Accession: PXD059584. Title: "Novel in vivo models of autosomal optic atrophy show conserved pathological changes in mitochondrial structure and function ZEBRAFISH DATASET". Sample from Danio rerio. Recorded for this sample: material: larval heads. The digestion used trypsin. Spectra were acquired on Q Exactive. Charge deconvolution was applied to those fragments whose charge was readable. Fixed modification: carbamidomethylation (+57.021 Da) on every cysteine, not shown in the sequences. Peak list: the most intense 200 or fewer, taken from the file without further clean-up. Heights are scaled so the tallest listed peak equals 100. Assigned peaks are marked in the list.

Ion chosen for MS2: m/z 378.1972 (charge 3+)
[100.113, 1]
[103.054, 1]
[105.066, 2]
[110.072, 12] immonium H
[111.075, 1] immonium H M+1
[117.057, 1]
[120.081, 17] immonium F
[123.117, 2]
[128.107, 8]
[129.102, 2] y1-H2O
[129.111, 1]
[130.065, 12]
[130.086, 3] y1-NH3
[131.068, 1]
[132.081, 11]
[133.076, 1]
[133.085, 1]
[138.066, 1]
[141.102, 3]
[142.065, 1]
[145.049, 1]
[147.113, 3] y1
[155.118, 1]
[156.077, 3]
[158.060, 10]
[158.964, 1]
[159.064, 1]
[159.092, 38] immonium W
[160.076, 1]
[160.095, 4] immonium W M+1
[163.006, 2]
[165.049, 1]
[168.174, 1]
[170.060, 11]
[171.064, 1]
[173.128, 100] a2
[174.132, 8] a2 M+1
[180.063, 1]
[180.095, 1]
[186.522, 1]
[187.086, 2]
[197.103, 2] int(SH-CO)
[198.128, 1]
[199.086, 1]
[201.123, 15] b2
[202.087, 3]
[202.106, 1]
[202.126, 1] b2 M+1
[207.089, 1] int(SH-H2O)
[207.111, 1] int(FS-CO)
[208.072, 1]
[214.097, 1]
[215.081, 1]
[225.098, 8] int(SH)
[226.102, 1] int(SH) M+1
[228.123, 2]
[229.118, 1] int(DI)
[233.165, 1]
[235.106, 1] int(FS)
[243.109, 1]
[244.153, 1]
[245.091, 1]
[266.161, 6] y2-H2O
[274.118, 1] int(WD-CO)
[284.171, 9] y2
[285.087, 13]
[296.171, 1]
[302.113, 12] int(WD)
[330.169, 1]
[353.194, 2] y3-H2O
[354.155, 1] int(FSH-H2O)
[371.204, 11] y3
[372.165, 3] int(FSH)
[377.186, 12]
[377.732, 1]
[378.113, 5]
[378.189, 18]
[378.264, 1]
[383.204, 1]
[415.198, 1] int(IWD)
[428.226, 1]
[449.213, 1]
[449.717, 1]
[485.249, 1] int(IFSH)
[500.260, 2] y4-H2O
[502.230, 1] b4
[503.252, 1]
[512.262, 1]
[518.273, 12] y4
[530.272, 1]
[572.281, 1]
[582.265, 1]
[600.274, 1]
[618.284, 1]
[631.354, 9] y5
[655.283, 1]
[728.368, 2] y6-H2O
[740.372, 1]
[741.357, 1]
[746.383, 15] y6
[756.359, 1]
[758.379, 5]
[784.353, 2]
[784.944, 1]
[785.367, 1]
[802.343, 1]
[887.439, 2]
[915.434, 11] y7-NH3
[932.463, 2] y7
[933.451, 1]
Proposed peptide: SIWDIFSHK (near certain)
Modifications: none
Chemical formula: C54H77N13O14
Calculated monoisotopic mass: 1131.5713 Da
Precursor error: -1.3 ppm
Matched intensity: 66%
Bonds covered: 7 of 8
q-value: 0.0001
Taxon: Danio rerio
Stretches of unproven order: S1-I2